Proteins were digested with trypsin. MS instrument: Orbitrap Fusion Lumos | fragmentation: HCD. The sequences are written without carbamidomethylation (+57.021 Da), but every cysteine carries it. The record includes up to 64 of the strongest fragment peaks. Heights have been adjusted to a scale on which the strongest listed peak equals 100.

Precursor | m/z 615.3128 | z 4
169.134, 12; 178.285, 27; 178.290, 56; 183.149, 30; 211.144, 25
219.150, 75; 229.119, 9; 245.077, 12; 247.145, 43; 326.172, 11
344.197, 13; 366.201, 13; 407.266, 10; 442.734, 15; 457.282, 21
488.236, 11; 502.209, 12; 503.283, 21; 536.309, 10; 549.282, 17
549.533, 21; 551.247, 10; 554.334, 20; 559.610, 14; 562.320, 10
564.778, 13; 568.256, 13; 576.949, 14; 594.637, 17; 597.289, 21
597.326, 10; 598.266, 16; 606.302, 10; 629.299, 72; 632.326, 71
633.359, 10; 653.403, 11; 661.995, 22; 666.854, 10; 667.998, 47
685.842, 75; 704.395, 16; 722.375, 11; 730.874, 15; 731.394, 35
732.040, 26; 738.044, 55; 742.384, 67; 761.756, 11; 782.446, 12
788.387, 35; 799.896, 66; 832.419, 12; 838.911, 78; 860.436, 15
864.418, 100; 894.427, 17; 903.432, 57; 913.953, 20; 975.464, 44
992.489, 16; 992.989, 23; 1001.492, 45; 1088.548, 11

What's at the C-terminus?
That is lysine (K).

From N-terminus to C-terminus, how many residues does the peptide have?
Residue count: 20.

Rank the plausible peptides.
LDRDIRDPM(+15.99)ELLDEVENELK
Reliability: 99%
Also possible: none

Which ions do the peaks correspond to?
229.119: b2
366.201: y6++
442.734: b7++
488.236: y8++
503.283: y4
564.778: b9++
629.299: b10++
632.326: y5
685.842: b11++
731.394: y6
742.384: b12++
799.896: b13++
860.436: y7
864.418: b14++
913.953: b15++
975.464: y8
1088.548: y9

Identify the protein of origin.
Peptide chain release factor 3 (prfC, P0A7I6), residues 144 to 163.

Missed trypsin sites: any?
Yes; the enzyme missed 2, after R3 and R6.

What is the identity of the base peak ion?
That peak, m/z 864.418, is b14++: the first 14 residues (LDRDIRDPMELLDE), charge 2+.

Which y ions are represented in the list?
y4, y5, y6, y7, y8 and y9.